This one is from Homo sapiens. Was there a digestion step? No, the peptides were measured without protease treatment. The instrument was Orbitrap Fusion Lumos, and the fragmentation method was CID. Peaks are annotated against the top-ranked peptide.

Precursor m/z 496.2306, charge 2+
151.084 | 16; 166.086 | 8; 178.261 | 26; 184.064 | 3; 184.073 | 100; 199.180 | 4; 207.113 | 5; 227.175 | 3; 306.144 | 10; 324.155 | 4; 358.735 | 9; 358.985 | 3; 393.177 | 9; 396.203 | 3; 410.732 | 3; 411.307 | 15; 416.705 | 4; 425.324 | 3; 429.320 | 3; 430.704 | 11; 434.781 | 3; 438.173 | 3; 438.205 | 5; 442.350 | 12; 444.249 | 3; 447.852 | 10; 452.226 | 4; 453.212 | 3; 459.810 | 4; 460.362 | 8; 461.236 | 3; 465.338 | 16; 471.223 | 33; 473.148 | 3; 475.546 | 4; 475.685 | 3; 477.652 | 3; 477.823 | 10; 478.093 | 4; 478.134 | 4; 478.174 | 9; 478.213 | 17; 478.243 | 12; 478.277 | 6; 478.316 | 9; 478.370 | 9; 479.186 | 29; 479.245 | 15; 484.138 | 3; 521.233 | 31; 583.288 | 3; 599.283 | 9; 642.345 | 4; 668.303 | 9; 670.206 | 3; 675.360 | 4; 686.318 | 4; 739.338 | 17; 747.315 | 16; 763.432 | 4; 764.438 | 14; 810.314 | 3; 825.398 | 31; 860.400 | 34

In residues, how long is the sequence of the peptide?
It contains 9 residues.

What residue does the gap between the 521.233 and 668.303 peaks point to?
Gap 147.070: phenylalanine (F), residue mass 147.068.

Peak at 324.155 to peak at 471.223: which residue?
Gap 147.068: phenylalanine (F), residue mass 147.068.

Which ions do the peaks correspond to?
166.09 [y1 +F]; 324.16 [y3 +GT]; 471.22 [y4 +F]; 599.28 [y5 +Q]; 686.32 [y6 +S]; 306.14 [b3 +AYA]; 393.18 [b4 +S]; 521.23 [b5 +Q]; 668.30 [b6 +F]; 453.21 [y4-18]; 739.34 [y7-18]; 207.11 [a2]

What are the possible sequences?
AYASQFGTF
Confidence: confident, 99%

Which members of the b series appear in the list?
b3, b4, b5 and b6.

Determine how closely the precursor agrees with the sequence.
The theoretical value, m/z 496.2296, yields a relative error of +2.0 ppm.

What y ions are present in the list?
y1, y3, y4, y5 and y6.